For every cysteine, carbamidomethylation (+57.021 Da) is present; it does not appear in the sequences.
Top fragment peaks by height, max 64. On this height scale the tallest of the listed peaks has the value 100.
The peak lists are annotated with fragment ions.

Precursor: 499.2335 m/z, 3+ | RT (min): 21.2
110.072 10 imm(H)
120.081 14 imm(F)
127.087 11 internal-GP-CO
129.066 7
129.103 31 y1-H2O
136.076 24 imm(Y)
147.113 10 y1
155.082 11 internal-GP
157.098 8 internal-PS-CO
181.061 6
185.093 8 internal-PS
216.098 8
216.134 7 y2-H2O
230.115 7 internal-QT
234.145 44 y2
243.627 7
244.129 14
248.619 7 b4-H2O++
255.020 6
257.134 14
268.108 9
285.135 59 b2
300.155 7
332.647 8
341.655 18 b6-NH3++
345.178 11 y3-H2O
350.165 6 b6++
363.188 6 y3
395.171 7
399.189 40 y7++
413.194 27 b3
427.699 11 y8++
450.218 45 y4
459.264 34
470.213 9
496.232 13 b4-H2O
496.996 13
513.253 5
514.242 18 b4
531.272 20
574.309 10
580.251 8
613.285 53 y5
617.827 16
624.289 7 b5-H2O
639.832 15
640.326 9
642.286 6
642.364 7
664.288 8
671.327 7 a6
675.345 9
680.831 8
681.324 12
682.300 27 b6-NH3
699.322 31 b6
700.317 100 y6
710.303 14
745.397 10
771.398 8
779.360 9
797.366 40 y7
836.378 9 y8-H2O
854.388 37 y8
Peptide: FHQTQGPSYSESK
Posterior probability: 99%
Other possibilities: none found
Molecular formula: C65H94N18O23; Calculated mass: 1494.6739 Da; Intensity explained: 70%; Cleavages seen: 11 of 12; Source protein: Poliovirus receptor (PVR, P15151); Organism: Homo sapiens; Observed mass: 1494.679 Da; Order taken from the database: F1-H2

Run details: organism=Homo sapiens. MS/MS fragmentation: HCD.